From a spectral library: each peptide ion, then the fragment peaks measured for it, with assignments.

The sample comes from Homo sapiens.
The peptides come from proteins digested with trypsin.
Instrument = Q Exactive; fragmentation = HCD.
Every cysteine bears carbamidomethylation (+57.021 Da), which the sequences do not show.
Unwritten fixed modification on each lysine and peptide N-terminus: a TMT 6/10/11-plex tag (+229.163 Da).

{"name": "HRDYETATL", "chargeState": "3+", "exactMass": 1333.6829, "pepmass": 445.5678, "peaks": [[359.028, 1000], [465.735, 389, "b5²⁺"], [502.261, 321], [319.682, 294, "b3²⁺"], [451.738, 256], [167.055, 248], [516.260, 243, "b6²⁺"], [507.254, 241, "b6-H2O²⁺"], [248.181, 240], [537.780, 190], [132.102, 176, "y1"], [494.244, 152], [551.777, 134, "b7²⁺"], [342.997, 134], [621.330, 109, "b3-NH3"], [149.045, 108], [225.043, 105], [341.017, 100], [230.170, 99, "tag ion"], [311.169, 77, "b3-NH3²⁺"], [593.295, 77, "b8-H2O²⁺"], [515.766, 76], [233.149, 73, "y2"], [120.081, 68], [324.986, 60], [175.119, 59], [136.076, 58, "immonium Y"], [378.703, 57], [170.121, 51], [930.461, 51, "b5"], [913.434, 49, "b5-NH3"], [401.214, 46, "b4²⁺"], [462.248, 45], [287.191, 45], [367.229, 44, "b1"], [529.765, 42], [784.393, 42, "b4-NH3"], [283.690, 41], [1074.550, 38], [212.629, 38], [480.248, 38], [457.222, 37, "b5-NH3²⁺"], [1013.500, 35, "b6-H2O"], [269.650, 21], [493.255, 20], [443.224, 19], [542.774, 19, "b7-H2O²⁺"], [506.760, 19], [580.288, 18], [262.169, 17, "b2²⁺"], [638.357, 17, "b3"], [270.681, 17], [198.632, 16], [387.216, 16], [845.388, 16], [393.201, 15], [184.118, 15, "b1²⁺"], [498.739, 15], [497.328, 15], [271.174, 15], [298.161, 15], [241.140, 15], [588.303, 15], [528.775, 15]]}
Confidence in the match: almost certain, 99%

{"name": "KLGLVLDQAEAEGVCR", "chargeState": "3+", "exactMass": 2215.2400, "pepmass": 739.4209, "peaks": [[599.402, 1000, "b7²⁺"], [435.812, 905, "b4²⁺"], [421.815, 840], [376.276, 759], [485.347, 743, "b5²⁺"], [230.170, 625, "tag ion"], [379.271, 606, "b3²⁺"], [489.360, 516], [705.435, 418], [248.181, 405], [491.240, 373, "y4"], [1019.456, 362, "y9"], [691.319, 354, "y6"], [471.349, 345], [541.888, 304, "b6²⁺"], [891.399, 274, "y8"], [663.431, 267, "b8²⁺"], [891.499, 257], [1134.485, 253, "y10"], [820.359, 248, "y7"], [1002.432, 242, "y9-NH3"], [175.119, 241, "y1"], [1247.570, 235, "y11"], [618.402, 228], [318.123, 225, "y2-NH3"], [763.473, 220, "b10²⁺"], [698.948, 184, "b9²⁺"], [776.470, 163], [1031.067, 162], [870.618, 156, "b4"], [120.081, 149], [607.914, 148], [587.247, 131], [473.328, 130], [280.220, 125], [484.847, 123], [421.314, 123], [969.686, 118, "b5"], [1040.670, 116], [1264.629, 115], [294.218, 112, "b1²⁺"], [1197.795, 111, "b7"], [933.851, 105], [201.124, 101], [1153.596, 101], [587.430, 98, "b1"], [431.193, 98], [842.622, 97, "a4"], [757.537, 95, "b3"], [336.762, 94], [350.760, 94, "b2²⁺"], [620.281, 92, "y5"], [1029.561, 91], [489.162, 84], [247.197, 56], [1516.749, 55, "y14"], [1042.687, 54], [598.902, 53], [136.076, 53], [244.092, 53, "int(DQ)"], [517.159, 51], [687.424, 50], [649.433, 49], [435.312, 48]]}
Confidence in the match: almost certain, 99%

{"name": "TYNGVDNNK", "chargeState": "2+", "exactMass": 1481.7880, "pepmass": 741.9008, "peaks": [[230.170, 1000, "tag ion"], [604.361, 473, "y3"], [879.442, 352, "b6"], [299.061, 310], [331.218, 282, "b1"], [1324.668, 269], [1328.680, 252], [376.275, 250, "y1"], [303.223, 207, "a1"], [719.390, 195, "y4"], [733.388, 192, "p-NH3²⁺"], [608.327, 184, "b3"], [875.476, 176, "y6"], [490.318, 163, "y2"], [665.345, 161, "b4"], [764.410, 149, "b5"], [1308.642, 144], [736.420, 134, "a5"], [359.028, 133], [494.282, 83, "b2"], [989.517, 77, "y7"], [1307.644, 75], [173.149, 73], [1107.534, 62, "b8"], [1311.652, 54], [1152.584, 53, "y8"], [167.055, 52], [1090.510, 50, "b8-NH3"], [188.159, 49], [186.153, 48], [678.472, 47], [1125.525, 46], [248.180, 46], [287.191, 45], [466.285, 41, "a2"], [633.832, 40], [610.797, 38], [176.159, 35], [455.134, 35], [504.508, 34], [360.620, 34], [471.549, 33], [271.918, 33], [270.453, 31], [197.307, 28], [330.213, 28], [192.208, 28], [250.634, 27], [164.510, 25], [146.096, 25], [228.764, 25], [160.604, 24], [230.396, 24], [145.801, 21], [148.157, 21]]}
Confidence in the match: almost certain, 99%

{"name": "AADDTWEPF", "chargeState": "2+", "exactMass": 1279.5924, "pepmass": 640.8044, "peaks": [[263.139, 1000, "y2"], [602.299, 787, "b4"], [703.347, 481, "b5"], [230.170, 316, "tag ion"], [487.272, 291, "b3"], [159.092, 273, "immonium W"], [861.430, 251, "a6"], [889.423, 183, "b6"], [685.336, 152, "b5-H2O"], [301.208, 144, "b1"], [1018.468, 126, "b7"], [376.276, 110], [515.304, 109], [120.081, 104, "immonium F"], [675.352, 100, "a5"], [372.245, 94, "b2"], [166.086, 91, "y1"], [365.239, 90], [659.315, 88], [273.213, 84, "a1"], [136.076, 78], [990.471, 70, "a7"], [856.025, 66], [678.366, 59], [209.093, 49], [701.400, 45], [187.087, 44], [181.097, 44], [817.404, 43], [506.318, 42], [700.384, 38], [892.459, 38], [800.472, 37], [344.251, 36, "a2"], [170.060, 35], [248.181, 34], [845.413, 34], [843.422, 33], [602.376, 33], [530.315, 32], [389.272, 32], [871.416, 29, "b6-H2O"], [343.255, 28], [132.081, 28], [217.134, 28], [760.369, 27], [504.298, 23], [601.298, 23], [702.352, 22], [188.160, 21], [710.394, 21], [345.198, 21], [475.345, 20], [801.415, 19], [835.438, 18], [186.153, 12], [605.385, 12], [415.286, 12], [176.160, 12], [772.364, 11], [659.366, 11], [299.103, 11], [175.119, 11], [463.308, 11]]}
Confidence in the match: almost certain, 99%

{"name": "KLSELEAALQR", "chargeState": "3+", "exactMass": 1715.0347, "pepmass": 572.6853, "peaks": [[579.861, 1000, "b6²⁺"], [615.379, 979, "b7²⁺"], [779.962, 782], [230.170, 694, "tag ion"], [650.897, 678, "b8²⁺"], [175.119, 591, "y1"], [458.797, 559, "b4²⁺"], [558.336, 409, "y5"], [280.220, 351], [248.181, 345], [515.339, 296, "b5²⁺"], [779.462, 277], [444.800, 275], [294.218, 255, "b1²⁺"], [800.463, 251, "y7"], [1016.537, 220, "y9"], [394.275, 215, "b3²⁺"], [1129.622, 215, "y10"], [336.762, 212], [286.151, 197, "y2-NH3"], [1401.795, 157], [380.277, 155], [565.864, 135], [158.092, 128, "y1-NH3"], [566.683, 127, "p-H2O³⁺"], [687.377, 119, "y6"], [1405.815, 119], [1407.803, 109], [771.453, 108], [350.761, 95, "b2²⁺"], [120.081, 92], [743.945, 90], [416.262, 90, "y3"], [929.505, 89, "y8"], [376.276, 89], [1001.588, 87], [770.953, 84], [614.877, 83], [487.300, 75, "y4"], [242.150, 73, "int(LQ)"], [1400.800, 70], [269.124, 47], [601.382, 46], [1399.792, 45], [1131.625, 45], [430.303, 44], [636.899, 44], [268.140, 43], [1300.790, 43, "b8"], [399.234, 43, "y3-NH3"], [279.718, 42], [226.118, 42], [707.437, 39, "b9²⁺"], [303.178, 39, "y2"], [382.208, 39], [449.791, 38, "b4-H2O²⁺"], [188.160, 38], [759.465, 37], [1158.718, 35, "b6"], [579.362, 35], [580.321, 34], [501.342, 32], [136.076, 32], [1383.777, 31]]}
Confidence in the match: almost certain, 99%